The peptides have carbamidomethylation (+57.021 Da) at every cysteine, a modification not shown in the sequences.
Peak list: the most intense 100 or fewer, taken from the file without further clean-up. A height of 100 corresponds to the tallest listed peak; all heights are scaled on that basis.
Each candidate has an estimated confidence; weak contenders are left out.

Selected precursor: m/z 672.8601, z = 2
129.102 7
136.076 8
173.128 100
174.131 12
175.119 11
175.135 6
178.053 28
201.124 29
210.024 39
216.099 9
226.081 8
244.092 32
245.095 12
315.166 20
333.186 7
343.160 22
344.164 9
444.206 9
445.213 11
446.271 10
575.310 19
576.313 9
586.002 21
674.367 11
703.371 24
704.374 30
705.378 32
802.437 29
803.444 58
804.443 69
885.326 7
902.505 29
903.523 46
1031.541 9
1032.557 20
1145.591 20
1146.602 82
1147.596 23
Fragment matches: 175.12 [y_1]; 333.19 [y_3]; 446.27 [y_4]; 575.31 [y_5]; 703.37 [y_6]; 802.44 [y_7]; 201.12 [b_2]; 315.17 [b_3]; 444.21 [b_4]; 173.13 [a_2]; 343.16 [VNE internal]; 174.13 [a_2 isotope]; 344.16 [VNE internal isotope]; 576.31 [y_5 isotope]
Possible sequences:
1) TVNEVVQELSAR: 99%
Mods: none | Calculated mass: 1343.7045 Da | Precursor mass error: +0.9 ppm | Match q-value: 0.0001 | Protein: Elongation factor Ts (tsf, A0A9R0NTU0) | Protein positions: 116-127 | Protein's organism: Amycolatopsis mediterranei | Observed mass: 1343.706 Da | Residues the ladder does not order: T1-V2, S10-A11

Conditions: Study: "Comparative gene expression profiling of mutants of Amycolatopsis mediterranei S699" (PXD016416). Biological source: Amycolatopsis mediterranei S699. Conditions of this sample: material: cells. Protease for the digest: trypsin. Acquisition instrument: Q Exactive.